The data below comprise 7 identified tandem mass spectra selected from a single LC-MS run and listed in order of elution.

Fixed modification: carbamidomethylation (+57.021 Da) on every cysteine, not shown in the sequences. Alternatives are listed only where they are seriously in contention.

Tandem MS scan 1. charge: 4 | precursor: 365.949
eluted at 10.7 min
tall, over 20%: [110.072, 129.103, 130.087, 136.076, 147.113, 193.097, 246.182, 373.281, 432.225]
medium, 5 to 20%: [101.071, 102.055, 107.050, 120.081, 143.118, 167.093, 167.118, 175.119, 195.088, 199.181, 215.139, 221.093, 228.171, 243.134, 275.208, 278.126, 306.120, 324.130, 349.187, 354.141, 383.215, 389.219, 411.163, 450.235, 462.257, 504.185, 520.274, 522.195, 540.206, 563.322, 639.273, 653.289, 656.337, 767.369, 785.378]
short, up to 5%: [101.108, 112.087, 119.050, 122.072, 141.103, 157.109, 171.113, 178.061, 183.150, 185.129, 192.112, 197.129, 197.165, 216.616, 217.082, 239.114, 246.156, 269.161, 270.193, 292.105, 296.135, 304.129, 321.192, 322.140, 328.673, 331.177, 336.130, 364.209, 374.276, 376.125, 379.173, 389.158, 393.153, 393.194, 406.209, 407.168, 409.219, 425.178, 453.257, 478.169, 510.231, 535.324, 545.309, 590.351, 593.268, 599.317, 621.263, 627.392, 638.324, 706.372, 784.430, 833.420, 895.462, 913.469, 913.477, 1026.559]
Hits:
1. KGYTLIEGHTDVK, high, 99%
Theoretical neutral mass: 1459.7671 Da | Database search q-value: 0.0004 | Residues whose order the peaks leave open: K1-Y3, T10-D11
Peak annotations: 147.113 is y1, 246.182 is y2, 462.257 is y4, 599.317 is y5, 656.337 is y6, 328.673 is y6²⁺, 785.378 is y7, 393.194 is y7²⁺, 349.187 is b3, 450.235 is b4, 563.322 is b5, 129.103 is y1-H2O, 130.087 is y1-NH3, 228.171 is y2-H2O, 767.369 is y7-H2O, 331.177 is b3-H2O, 432.225 is b4-H2O, 216.616 is b4-H2O²⁺, 545.309 is b5-H2O, 101.108 is a1, 321.192 is a3, 535.324 is a5, 278.126 is int(GHT-H2O), 296.135 is int(GHT), 304.129 is int(GYT-H2O), 306.120 is int(EGH-H2O), 322.140 is int(GYT), 324.130 is int(EGH), 336.130 is int(HTD-H2O), 354.141 is int(HTD), 411.163 is int(GHTD), 425.178 is int(EGHT), 102.055 is immonium E, 110.072 is immonium H, 136.076 is immonium Y

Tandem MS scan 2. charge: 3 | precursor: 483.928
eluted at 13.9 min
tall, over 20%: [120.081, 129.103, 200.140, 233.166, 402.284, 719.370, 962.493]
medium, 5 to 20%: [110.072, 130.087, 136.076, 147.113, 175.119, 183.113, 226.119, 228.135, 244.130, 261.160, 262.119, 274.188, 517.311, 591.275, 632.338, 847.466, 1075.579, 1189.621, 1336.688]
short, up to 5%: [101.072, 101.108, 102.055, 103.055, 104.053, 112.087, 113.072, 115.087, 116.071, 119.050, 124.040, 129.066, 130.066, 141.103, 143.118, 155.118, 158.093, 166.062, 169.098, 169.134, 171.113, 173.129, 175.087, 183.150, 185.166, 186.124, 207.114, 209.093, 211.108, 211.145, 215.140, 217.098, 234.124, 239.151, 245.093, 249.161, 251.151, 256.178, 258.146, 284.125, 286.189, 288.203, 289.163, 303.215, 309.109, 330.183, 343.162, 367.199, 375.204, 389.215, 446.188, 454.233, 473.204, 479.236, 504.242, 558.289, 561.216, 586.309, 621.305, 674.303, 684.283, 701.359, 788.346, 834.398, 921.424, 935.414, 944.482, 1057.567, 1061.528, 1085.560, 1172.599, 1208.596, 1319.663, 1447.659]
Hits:
1. LFNLDKSDDVRK, high, 99%
Theoretical neutral mass: 1448.7623 Da | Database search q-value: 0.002 | Residues whose order the peaks leave open: none
Peak annotations: 147.113 is y1, 303.215 is y2, 402.284 is y3, 517.311 is y4, 632.338 is y5, 719.370 is y6, 847.466 is y7, 962.493 is y8, 1075.579 is y9, 1189.621 is y10, 1336.688 is y11, 261.160 is b2, 375.204 is b3, 129.103 is y1-H2O, 130.087 is y1-NH3, 286.189 is y2-NH3, 701.359 is y6-H2O, 944.482 is y8-H2O, 1057.567 is y9-H2O, 1172.599 is y10-NH3, 586.309 is y10-H2O²⁺, 1319.663 is y11-NH3, 233.166 is a2, 200.140 is int(NL-CO), 228.135 is int(NL), 234.124 is int(FN-CO), 244.130 is int(DK), 256.178 is int(VR), 262.119 is int(FN), 343.162 is int(NLD), 446.188 is int(DKSD), 101.108 is immonium K, 112.087 is immonium R-NH3, 120.081 is immonium F

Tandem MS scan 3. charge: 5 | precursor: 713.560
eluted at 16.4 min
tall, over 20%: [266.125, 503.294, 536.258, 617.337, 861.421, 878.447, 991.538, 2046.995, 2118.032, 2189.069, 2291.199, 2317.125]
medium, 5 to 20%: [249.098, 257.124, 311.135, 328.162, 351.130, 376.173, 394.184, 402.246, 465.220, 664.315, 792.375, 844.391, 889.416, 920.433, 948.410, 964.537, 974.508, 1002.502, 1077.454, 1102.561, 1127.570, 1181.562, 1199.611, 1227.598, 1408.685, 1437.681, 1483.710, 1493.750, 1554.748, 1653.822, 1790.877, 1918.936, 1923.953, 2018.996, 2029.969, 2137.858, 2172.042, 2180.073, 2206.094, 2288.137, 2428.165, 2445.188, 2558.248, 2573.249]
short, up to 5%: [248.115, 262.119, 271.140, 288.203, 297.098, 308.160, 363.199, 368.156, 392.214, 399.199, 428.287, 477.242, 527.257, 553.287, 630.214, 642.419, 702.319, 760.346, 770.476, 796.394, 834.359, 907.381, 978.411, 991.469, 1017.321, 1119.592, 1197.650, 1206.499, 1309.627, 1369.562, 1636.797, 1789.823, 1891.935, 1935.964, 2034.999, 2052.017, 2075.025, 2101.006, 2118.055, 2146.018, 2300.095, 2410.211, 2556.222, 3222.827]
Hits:
1. HQQAAQQQAVHQQAVHQQAAQQQLNFNTNLR, high, 99%
Theoretical neutral mass: 3562.7639 Da | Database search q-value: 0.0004 | Residues whose order the peaks leave open: H1-Q2, V10-H11, N25-F26, L30-R31
Peak annotations: 288.203 is y2, 402.246 is y3, 503.294 is y4, 617.337 is y5, 878.447 is y7, 991.538 is y8, 1119.592 is y9, 266.125 is b2, 394.184 is b3, 465.220 is b4, 536.258 is b5, 664.315 is b6, 792.375 is b7, 920.433 is b8, 991.469 is b9, 1227.598 is b11, 1483.710 is b13, 1554.748 is b14, 1653.822 is b15, 1790.877 is b16, 1918.936 is b17, 2046.995 is b18, 2118.032 is b19, 2189.069 is b20, 2317.125 is b21, 2445.188 is b22, 2573.249 is b23, 861.421 is y7-NH3, 974.508 is y8-NH3, 1102.561 is y9-NH3, 248.115 is b2-H2O, 249.098 is b2-NH3, 376.173 is b3-H2O, 1636.797 is b15-NH3, 2029.969 is b18-NH3, 2101.006 is b19-NH3, 2172.042 is b20-NH3, 2300.095 is b21-NH3, 2428.165 is b22-NH3, 2556.222 is b23-NH3, 2018.996 is a18, 257.124 is int(QQ), 262.119 is int(NF), 271.140 is int(QAA), 328.162 is int(QQA), 399.199 is int(QQAA)
Looks chimeric with: SKLVTLQYEENDQNNTSR (3+), giving 363.199 is y3, 428.287 is b4, 477.242 is y4, 642.419 is b6, 770.476 is b7, 948.410 is y8, 1077.454 is y9, 1206.499 is y10, 1369.562 is y11

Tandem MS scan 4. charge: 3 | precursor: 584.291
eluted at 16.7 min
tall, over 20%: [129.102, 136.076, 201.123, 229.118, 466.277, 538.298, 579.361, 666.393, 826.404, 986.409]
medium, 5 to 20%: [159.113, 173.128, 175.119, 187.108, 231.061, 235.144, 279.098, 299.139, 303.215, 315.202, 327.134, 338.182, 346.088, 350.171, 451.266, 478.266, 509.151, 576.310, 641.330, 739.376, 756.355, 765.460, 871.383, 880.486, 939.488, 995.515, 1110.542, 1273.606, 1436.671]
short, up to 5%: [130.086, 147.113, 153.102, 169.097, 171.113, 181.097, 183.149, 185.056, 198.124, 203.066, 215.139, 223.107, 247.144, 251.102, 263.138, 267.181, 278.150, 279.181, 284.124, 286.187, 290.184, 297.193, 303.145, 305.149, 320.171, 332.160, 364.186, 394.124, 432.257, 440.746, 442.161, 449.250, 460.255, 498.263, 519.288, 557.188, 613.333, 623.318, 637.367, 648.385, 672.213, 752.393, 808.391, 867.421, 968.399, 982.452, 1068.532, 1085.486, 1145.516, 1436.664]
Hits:
1. KSVYYDDDVSLYRK, high, 99%
Theoretical neutral mass: 1749.8574 Da | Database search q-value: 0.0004 | Residues whose order the peaks leave open: K1-V3
Peak annotations: 147.113 is y1, 303.215 is y2, 466.277 is y3, 579.361 is y4, 290.184 is y4²⁺, 666.393 is y5, 765.460 is y6, 880.486 is y7, 440.746 is y7²⁺, 995.515 is y8, 498.263 is y8²⁺, 1110.542 is y9, 1273.606 is y10, 1436.671 is y11, 315.202 is b3, 478.266 is b4, 641.330 is b5, 756.355 is b6, 871.383 is b7, 986.409 is b8, 1085.486 is b9, 129.102 is y1-H2O, 130.086 is y1-NH3, 286.187 is y2-NH3, 449.250 is y3-NH3, 648.385 is y5-H2O, 198.124 is b2-H2O, 297.193 is b3-H2O, 460.255 is b4-H2O, 623.318 is b5-H2O, 968.399 is b8-H2O, 613.333 is a5, 159.113 is int(SV-CO), 169.097 is int(SV-H2O), 173.128 is int(SL-CO), 187.108 is int(SV), 201.123 is int(SL), 203.066 is int(DD-CO), 231.061 is int(DD), 235.144 is int(VY-CO), 251.102 is int(YD-CO), 263.138 is int(VY), 279.098 is int(YD), 299.139 is int(YY-CO), 320.171 is int(YR), 327.134 is int(YY), 332.160 is int(SVY-H2O), 346.088 is int(DDD), 350.171 is int(SVY), 364.186 is int(SLY), 394.124 is int(YDD), 442.161 is int(YYD), 509.151 is int(YDDD), 557.188 is int(YYDD), 136.076 is immonium Y

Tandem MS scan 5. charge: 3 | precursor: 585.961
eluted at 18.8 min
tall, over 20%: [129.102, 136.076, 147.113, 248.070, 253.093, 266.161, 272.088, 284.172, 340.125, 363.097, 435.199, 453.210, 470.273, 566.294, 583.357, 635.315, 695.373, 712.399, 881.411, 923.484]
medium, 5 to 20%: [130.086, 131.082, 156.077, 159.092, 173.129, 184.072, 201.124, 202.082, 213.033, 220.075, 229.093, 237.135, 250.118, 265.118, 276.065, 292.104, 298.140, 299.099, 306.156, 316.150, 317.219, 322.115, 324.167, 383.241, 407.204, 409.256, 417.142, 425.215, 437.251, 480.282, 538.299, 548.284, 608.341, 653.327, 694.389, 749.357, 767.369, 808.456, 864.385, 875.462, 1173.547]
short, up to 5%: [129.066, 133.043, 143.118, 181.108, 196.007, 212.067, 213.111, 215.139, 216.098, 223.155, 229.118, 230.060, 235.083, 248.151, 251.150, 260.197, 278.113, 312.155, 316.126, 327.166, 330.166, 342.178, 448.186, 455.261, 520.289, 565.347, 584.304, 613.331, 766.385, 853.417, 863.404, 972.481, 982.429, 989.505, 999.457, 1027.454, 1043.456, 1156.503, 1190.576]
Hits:
1. HDSILSNNYELSVHK, high, 99%
Theoretical neutral mass: 1754.8588 Da | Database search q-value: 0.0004 | Residues whose order the peaks leave open: H1-D2
Peak annotations: 147.113 is y1, 284.172 is y2, 383.241 is y3, 470.273 is y4, 583.357 is y5, 712.399 is y6, 875.462 is y7, 989.505 is y8, 1190.576 is y10, 253.093 is b2, 340.125 is b3, 453.210 is b4, 566.294 is b5, 653.327 is b6, 327.166 is b6²⁺, 767.369 is b7, 881.411 is b8, 129.102 is y1-H2O, 130.086 is y1-NH3, 266.161 is y2-H2O, 565.347 is y5-H2O, 694.389 is y6-H2O, 695.373 is y6-NH3, 972.481 is y8-NH3, 1173.547 is y10-NH3, 235.083 is b2-H2O, 322.115 is b3-H2O, 435.199 is b4-H2O, 548.284 is b5-H2O, 635.315 is b6-H2O, 749.357 is b7-H2O, 863.404 is b8-H2O, 864.385 is b8-NH3, 1027.454 is b9-NH3, 425.215 is a4, 538.299 is a5, 853.417 is a8, 173.129 is int(SI-CO), 184.072 is int(SN-H2O), 201.124 is int(SI), 202.082 is int(SN), 229.093 is int(NN), 237.135 is int(VH), 250.118 is int(NY-CO), 278.113 is int(NY), 298.140 is int(DSI-H2O), 306.156 is int(SVH-H2O), 312.155 is int(ELS-H2O), 316.126 is int(SNN), 316.150 is int(DSI), 324.167 is int(SVH), 330.166 is int(ELS), 437.251 is int(LSVH), 136.076 is immonium Y
Looks chimeric with: SCDISQYGIK (2+), giving 248.070 is b2, 260.197 is y2, 317.219 is y3, 363.097 is b3, 480.282 is y4, 608.341 is y5, 808.456 is y7, 923.484 is y8

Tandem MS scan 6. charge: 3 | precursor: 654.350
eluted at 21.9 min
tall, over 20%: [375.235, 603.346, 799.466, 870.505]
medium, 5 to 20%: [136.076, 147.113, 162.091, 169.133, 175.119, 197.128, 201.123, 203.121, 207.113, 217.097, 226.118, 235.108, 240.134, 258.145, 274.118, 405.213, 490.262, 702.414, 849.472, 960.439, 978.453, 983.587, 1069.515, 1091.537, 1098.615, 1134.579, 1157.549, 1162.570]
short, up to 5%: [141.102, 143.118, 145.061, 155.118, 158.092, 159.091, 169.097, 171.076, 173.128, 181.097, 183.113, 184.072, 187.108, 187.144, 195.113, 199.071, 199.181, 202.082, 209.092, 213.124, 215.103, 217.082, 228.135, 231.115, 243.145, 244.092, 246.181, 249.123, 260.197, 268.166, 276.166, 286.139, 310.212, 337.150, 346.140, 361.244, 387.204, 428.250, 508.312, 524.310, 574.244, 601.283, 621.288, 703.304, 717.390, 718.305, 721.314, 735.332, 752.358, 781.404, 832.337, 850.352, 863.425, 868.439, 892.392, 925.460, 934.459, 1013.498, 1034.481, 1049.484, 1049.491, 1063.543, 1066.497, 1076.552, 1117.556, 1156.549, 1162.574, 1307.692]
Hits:
1. KEFSENKDIAPVIDVTR, high, 99%
Theoretical neutral mass: 1960.0266 Da | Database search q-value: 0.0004 | Residues whose order the peaks leave open: K1-E2, S4-E5
Peak annotations: 175.119 is y1, 276.166 is y2, 375.235 is y3, 490.262 is y4, 603.346 is y5, 702.414 is y6, 799.466 is y7, 870.505 is y8, 983.587 is y9, 1098.615 is y10, 258.145 is b2, 405.213 is b3, 621.288 is b5, 735.332 is b6, 863.425 is b7, 978.453 is b8, 1091.537 is b9, 1162.574 is b10, 158.092 is y1-NH3, 240.134 is b2-H2O, 387.204 is b3-H2O, 718.305 is b6-NH3, 960.439 is b8-H2O, 1063.543 is a9, 1134.579 is a10, 141.102 is int(AP-CO), 169.097 is int(AP), 169.133 is int(PV-CO), 173.128 is int(VT-CO), 183.113 is int(VT-H2O), 187.108 is int(DV-CO), 197.128 is int(PV), 199.071 is int(SE-H2O), 201.123 is int(VT), 207.113 is int(FS-CO), 215.103 is int(DV), 217.082 is int(SE), 217.097 is int(FS-H2O), 235.108 is int(FS), 243.145 is int(NK), 244.092 is int(EN), 268.166 is int(APV), 310.212 is int(PVI), 428.250 is int(KDIA), 524.310 is int(PVIDV)

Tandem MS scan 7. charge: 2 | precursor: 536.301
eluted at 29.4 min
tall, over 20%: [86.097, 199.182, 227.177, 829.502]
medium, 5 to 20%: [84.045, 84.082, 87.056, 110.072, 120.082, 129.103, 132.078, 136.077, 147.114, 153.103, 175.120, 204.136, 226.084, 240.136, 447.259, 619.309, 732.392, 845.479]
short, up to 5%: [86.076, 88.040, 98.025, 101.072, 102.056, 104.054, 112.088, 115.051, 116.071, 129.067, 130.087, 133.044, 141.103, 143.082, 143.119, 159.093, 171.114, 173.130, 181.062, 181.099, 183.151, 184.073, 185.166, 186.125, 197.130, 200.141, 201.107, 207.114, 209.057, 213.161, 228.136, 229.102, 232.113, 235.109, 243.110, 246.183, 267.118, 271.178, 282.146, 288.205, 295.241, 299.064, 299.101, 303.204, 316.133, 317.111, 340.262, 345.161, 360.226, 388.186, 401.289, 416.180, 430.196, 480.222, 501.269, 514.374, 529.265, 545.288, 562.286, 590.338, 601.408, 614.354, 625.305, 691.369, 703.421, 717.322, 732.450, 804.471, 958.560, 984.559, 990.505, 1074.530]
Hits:
1. NQPMSLLIR, high, 99%
Theoretical neutral mass: 1070.5906 Da | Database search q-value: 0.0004 | Residues whose order the peaks leave open: N1-Q2
Peak annotations: 175.120 is y1, 288.205 is y2, 401.289 is y3, 514.374 is y4, 601.408 is y5, 732.450 is y6, 829.502 is y7, 243.110 is b2, 271.178 is y2-NH3, 226.084 is b2-NH3, 87.056 is a1, 316.133 is int(PMS), 340.262 is int(LLI), 84.045 is immonium Q-NH3, 86.097 is immonium L/I, 101.072 is immonium Q, 104.054 is immonium M, 112.088 is immonium R-NH3

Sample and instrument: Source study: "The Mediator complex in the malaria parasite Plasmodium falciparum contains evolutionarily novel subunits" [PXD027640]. The sample was obtained from Plasmodium falciparum 3D7. The study asks whether Plasmodium falciparum has a Mediator complex. It identifies interaction partners of the conserved Mediator subunit PfMed31 by co-immunoprecipitation of HA-tagged PfMed31 from parasites, followed by mass spectrometry. Only one pull-down run is deposited. Conditions of this sample: strain: 3D7; genotype: PfMed31 HA-tagged; treatment: bait: PfMed31-HA. The proteins were cleaved with trypsin. Analysis was carried out on Q Exactive.